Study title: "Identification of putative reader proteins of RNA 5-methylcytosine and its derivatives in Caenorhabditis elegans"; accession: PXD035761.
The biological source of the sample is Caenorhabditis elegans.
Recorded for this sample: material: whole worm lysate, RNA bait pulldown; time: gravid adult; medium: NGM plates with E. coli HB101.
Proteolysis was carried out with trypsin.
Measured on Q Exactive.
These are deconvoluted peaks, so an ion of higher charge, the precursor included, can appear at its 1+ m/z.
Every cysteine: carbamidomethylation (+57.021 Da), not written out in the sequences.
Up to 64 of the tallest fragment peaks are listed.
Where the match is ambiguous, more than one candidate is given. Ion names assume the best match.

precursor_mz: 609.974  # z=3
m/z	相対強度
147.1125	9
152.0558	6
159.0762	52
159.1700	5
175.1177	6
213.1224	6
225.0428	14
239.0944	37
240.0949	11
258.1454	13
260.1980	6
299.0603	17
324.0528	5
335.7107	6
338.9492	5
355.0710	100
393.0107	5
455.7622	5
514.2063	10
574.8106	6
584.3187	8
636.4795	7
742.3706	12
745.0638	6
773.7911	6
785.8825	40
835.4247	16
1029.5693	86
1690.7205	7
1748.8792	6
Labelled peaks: y1 147.11; b2 159.08; b3 258.15; y2 260.20; y10-H2O++ 574.81; y13++ 742.37; y14++ 785.88; y15++ 835.42; y9 1029.57
Interpretation: SAVSGEMHPSWIASQLK
Confidence in the match: 90%
Mods: none | Molecular formula: C80H126N22O25S | Share of listed intensity explained: 46% | Cleavages seen: 6 of 16 | Species: Caenorhabditis elegans | Neutral mass: 1826.900 Da | Order not shown by the fragments: S1-A2, G5-H8, P9-Q15